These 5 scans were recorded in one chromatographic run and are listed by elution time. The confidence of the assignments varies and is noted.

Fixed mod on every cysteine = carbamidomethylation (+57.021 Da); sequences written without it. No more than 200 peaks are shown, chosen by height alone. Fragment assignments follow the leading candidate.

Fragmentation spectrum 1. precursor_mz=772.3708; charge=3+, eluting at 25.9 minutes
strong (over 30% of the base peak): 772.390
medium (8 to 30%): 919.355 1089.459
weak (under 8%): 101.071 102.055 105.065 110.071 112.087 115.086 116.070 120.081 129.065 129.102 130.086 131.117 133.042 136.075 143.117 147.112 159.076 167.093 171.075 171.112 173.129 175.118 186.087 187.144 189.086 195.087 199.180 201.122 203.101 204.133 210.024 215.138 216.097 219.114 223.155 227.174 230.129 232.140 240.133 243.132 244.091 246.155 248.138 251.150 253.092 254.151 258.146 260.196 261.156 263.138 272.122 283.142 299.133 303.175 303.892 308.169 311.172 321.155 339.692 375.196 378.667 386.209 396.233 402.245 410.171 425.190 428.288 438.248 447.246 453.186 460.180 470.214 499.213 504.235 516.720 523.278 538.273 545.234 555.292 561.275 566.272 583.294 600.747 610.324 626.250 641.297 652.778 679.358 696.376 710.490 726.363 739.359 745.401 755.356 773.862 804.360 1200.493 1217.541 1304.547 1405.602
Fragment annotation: 101.071 -> a_1, 102.055 -> imm E, 110.071 -> imm H, 112.087 -> imm R-NH3, 120.081 -> imm F, 143.117 -> internal GI-CO, 167.093 -> internal GH-CO, 171.075 -> internal TS-H2O, 171.112 -> internal GI, 175.118 -> y_1, 186.087 -> internal QG, 187.144 -> internal LT-CO, 189.086 -> internal TS, 195.087 -> internal GH, 199.180 -> internal II-CO, 203.101 -> internal TT, 215.138 -> internal LT, 216.097 -> internal SQ, 223.155 -> internal HI-CO, 227.174 -> internal II, 246.155 -> y_2, 248.138 -> a_2, 251.150 -> internal HI, 253.092 -> internal DH, 283.142 -> b_5-H2O^2, 308.169 -> internal GHI, 321.155 -> y_5^2, 339.692 -> b_6-H2O^2, 375.196 -> y_3, 378.667 -> y_6^2, 396.233 -> b_7-H2O^2, 447.246 -> b_8-NH3^2, 453.186 -> b_4-NH3, 460.180 -> y_7^2, 470.214 -> b_4, 504.235 -> y_4, 516.720 -> y_8^2, 545.234 -> y_9^2, 566.272 -> b_5-NH3, 583.294 -> b_5, 600.747 -> y_10-NH3^2, 641.297 -> y_5, 652.778 -> y_11^2, 679.358 -> b_6-NH3, 696.376 -> b_6, 919.355 -> y_7, 1089.459 -> y_9, 1200.493 -> y_10-NH3, 1304.547 -> y_11, 1405.602 -> y_12
Top candidate: QFGHIILTTSQGIM[Dioxidation]DHEEAR (highly likely, 85%)

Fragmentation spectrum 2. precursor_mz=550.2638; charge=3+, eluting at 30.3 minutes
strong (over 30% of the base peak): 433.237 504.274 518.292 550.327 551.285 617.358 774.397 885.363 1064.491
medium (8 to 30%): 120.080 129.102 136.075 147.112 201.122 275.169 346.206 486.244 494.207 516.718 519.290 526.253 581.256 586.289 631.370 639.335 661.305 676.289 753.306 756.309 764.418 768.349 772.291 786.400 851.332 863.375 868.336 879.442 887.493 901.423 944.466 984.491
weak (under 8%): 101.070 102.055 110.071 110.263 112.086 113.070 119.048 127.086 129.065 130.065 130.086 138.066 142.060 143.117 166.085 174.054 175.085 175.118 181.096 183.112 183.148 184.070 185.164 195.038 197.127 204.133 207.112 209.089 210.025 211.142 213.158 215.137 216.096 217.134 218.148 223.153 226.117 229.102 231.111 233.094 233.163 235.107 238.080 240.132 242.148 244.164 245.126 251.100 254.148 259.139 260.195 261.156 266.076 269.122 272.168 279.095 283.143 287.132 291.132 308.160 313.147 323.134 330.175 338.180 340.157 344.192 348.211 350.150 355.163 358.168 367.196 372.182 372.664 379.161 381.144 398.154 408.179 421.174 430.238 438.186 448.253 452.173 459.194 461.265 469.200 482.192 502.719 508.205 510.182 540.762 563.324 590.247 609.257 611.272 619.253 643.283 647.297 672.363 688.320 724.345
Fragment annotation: 101.070 -> internal AG-CO, 102.055 -> imm E, 120.080 -> imm F, 129.065 -> internal AG, 129.102 -> y_1-H2O, 130.086 -> y_1-NH3, 136.075 -> imm Y, 147.112 -> y_1, 201.122 -> y_2-NH3, 216.096 -> internal SAG, 218.148 -> y_2, 233.163 -> internal FL-CO, 235.107 -> b_4-NH3^2, 261.156 -> internal FL, 275.169 -> y_3, 287.132 -> internal ASAG, 340.157 -> b_3-NH3, 346.206 -> y_4, 372.182 -> internal NKE, 433.237 -> y_5, 469.200 -> b_4-NH3, 504.274 -> y_6, 508.205 -> b_8-NH3^2, 516.718 -> b_8^2, 617.358 -> y_7, 643.283 -> b_11-H2O^2, 764.418 -> y_8, 868.336 -> b_7-NH3, 885.363 -> b_7, 901.423 -> y_9, 1064.491 -> y_10
Top candidate: NNKEVYDFLASAGAK with a sodium ion in place of a proton (+21.982 Da); the site is not settled (highly likely, 90%)

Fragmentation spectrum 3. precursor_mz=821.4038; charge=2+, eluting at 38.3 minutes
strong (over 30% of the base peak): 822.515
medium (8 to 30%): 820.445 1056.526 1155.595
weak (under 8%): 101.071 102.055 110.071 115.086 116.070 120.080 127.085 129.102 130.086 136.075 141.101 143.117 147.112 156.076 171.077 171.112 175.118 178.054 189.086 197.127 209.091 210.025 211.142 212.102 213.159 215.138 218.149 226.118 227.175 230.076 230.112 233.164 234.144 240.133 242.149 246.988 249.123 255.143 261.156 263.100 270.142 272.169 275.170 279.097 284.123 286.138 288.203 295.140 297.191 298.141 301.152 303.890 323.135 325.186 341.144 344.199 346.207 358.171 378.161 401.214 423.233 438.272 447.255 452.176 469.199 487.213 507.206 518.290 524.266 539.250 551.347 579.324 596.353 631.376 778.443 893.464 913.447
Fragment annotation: 102.055 -> imm E, 120.080 -> imm F, 129.102 -> y_1-H2O, 130.086 -> y_1-NH3, 136.075 -> imm Y, 147.112 -> y_1, 212.102 -> internal TAG-H2O, 218.149 -> y_2, 230.076 -> b_2, 230.112 -> internal TAG, 263.100 -> internal DF, 275.170 -> y_3, 279.097 -> internal YD, 341.144 -> b_3-NH3, 346.207 -> y_4, 358.171 -> b_3, 447.255 -> y_5, 469.199 -> b_4-H2O, 487.213 -> b_4, 507.206 -> internal EVYD, 518.290 -> y_6, 539.250 -> internal YDFL, 631.376 -> y_7, 778.443 -> y_8, 893.464 -> y_9, 1056.526 -> y_10, 1155.595 -> y_11
Top candidate: N[Deamidated]NKEVYDFLATAGAK (more likely than not, 70%); NN[Deamidated]KEVYDFLATAGAK (less likely, 25%)
The peaks do not settle the modification site.

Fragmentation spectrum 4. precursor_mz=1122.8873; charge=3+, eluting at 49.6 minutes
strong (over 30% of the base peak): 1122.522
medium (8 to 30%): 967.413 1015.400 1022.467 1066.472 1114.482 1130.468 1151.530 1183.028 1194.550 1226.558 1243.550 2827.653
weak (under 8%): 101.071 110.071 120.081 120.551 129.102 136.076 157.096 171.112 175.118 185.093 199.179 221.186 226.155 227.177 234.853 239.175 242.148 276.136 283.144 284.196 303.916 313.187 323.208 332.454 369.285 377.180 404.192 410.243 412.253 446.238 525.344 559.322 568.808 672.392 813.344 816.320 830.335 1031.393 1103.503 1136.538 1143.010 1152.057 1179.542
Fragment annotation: 101.071 -> imm Q, 120.081 -> imm F, 136.076 -> imm Y, 171.112 -> b_2, 175.118 -> y_1, 284.196 -> b_3, 323.208 -> internal PPK, 404.192 -> internal QFQ, 412.253 -> internal GLIQ, 525.344 -> b_5, 672.392 -> b_6, 1031.393 -> y_8, 1066.472 -> y_9-CH4SO, 1130.468 -> y_9, 1183.028 -> y_20^2, 1194.550 -> y_21-CH4SO^2, 1226.558 -> y_21^2, 1243.550 -> y_10
Top candidate: IGLIQFQISPPKPDMENNVIVSDYTQM[Oxidation]DR as its M+2 isotope (about even, 60%); IGLIQFQISPPKPDM[Oxidation]ENNVIVSDYTQMDR as its M+2 isotope (less likely, 25%)
The peaks do not settle the modification site.

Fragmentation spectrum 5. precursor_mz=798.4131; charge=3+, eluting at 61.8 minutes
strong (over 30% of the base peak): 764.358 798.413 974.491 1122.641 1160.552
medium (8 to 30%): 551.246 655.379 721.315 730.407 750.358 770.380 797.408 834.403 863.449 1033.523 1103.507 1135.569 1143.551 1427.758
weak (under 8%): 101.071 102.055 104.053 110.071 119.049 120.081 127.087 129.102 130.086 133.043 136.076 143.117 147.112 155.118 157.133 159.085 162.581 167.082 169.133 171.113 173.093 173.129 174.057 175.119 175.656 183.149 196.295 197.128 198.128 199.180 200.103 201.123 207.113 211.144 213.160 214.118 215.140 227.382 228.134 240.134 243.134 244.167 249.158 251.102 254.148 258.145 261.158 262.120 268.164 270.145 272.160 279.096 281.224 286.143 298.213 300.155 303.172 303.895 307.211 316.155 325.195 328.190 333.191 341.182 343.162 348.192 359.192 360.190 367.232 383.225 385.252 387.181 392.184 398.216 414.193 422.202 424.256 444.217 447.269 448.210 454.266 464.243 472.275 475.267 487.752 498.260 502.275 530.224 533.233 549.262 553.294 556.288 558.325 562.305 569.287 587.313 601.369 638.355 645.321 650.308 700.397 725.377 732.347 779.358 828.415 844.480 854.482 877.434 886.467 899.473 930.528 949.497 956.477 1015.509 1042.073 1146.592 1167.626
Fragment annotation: 102.055 -> imm E, 129.102 -> y_1-H2O, 130.086 -> y_1-NH3, 136.076 -> imm Y, 143.117 -> internal LG-CO, 147.112 -> y_1, 171.113 -> internal LG, 173.129 -> internal LS-CO, 183.149 -> internal PI-CO, 201.123 -> internal LS, 211.144 -> internal PI, 214.118 -> internal NV, 228.134 -> internal IN, 240.134 -> internal GTV-H2O, 251.102 -> a_2, 254.148 -> internal SLA-H2O, 258.145 -> internal GTV, 272.160 -> internal SLA, 279.096 -> b_2, 298.213 -> internal LAI, 343.162 -> internal NVE, 359.192 -> internal SSLA, 392.184 -> b_3, 422.202 -> y_3, 424.256 -> internal PINV, 487.752 -> y_8^2, 533.233 -> y_4-H2O, 551.246 -> y_4, 553.294 -> internal PINVE, 650.308 -> y_5, 732.347 -> b_7-H2O, 750.358 -> b_7, 764.358 -> y_6, 798.413 -> p^3, 863.449 -> b_8, 877.434 -> y_7, 949.497 -> y_18-NH3^2, 956.477 -> y_8-H2O, 974.491 -> y_8, 1143.551 -> y_10-NH3, 1160.552 -> y_10
Top candidate: YDLSSLAILGTVGEPINVEGW[Dioxidation]K (more likely than not, 70%)

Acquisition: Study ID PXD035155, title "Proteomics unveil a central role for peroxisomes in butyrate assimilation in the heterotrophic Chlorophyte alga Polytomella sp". The sample was sourced from Polytomella sp. SAG 198.80. The peptides come from proteins digested with trypsin. Mass spectrometer used: Q Exactive HF.